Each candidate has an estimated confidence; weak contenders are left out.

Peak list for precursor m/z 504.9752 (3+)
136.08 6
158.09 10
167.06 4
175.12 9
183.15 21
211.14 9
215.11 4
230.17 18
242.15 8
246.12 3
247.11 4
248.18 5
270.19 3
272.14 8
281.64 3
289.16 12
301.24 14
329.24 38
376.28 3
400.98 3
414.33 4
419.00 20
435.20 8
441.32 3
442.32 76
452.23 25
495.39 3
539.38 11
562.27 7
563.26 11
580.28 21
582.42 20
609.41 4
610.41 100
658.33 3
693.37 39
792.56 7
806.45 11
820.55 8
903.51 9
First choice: [TMT6plex]-VLPAPILQYGGR [near certain, 99%]
Mods: a TMT 6/10/11-plex tag on the N-terminus; Theoretical neutral mass: 1511.9027 Da; Mass error: +0.7 ppm; Explained intensity: 88%; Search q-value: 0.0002; Source protein: Protein argonaute-1 (AGO1, Q9UL18); Position in protein: 410-421; Protein's organism: Homo sapiens; Order not shown by the fragments: none
Peak assignments: 175.12 [y1+]; 289.16 [y3+]; 452.23 [y4+]; 580.28 [y5+]; 693.37 [y6+]; 806.45 [y7+]; 903.51 [y8+]; 329.24 [b1+]; 442.32 [b2+]; 539.38 [b3+]; 610.41 [b4+]; 820.55 [b6+]; 158.09 [y1-NH3+]; 215.11 [y2-NH3+]; 272.14 [y3-NH3+]; 435.20 [y4-NH3+]; 563.26 [y5-NH3+]; 301.24 [a1+]; 414.33 [a2+]; 582.42 [a4+]; 792.56 [a6+]; 183.15 [internal-LP-CO]; 211.14 [internal-LP]; 242.15 [internal-LQ]; 136.08 [immonium Y]; 230.17 [intact tag]

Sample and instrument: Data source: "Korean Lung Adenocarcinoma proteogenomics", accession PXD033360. The sample was obtained from Homo sapiens. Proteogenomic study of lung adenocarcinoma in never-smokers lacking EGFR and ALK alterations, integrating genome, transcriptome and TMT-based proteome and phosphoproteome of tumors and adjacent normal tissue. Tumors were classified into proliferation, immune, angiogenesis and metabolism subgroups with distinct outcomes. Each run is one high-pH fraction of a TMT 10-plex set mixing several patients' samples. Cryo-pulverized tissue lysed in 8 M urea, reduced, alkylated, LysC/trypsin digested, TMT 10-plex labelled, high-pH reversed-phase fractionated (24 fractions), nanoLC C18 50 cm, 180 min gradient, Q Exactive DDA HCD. The sample: material: lung tissue; clinical group: never-smoker lung adenocarcinoma without EGFR or ALK alteration; extract: tryptic peptides, high-pH reversed-phase fraction, global proteome; fraction: 1. enzyme=trypsin. Run on Q Exactive, fragmented with HCD.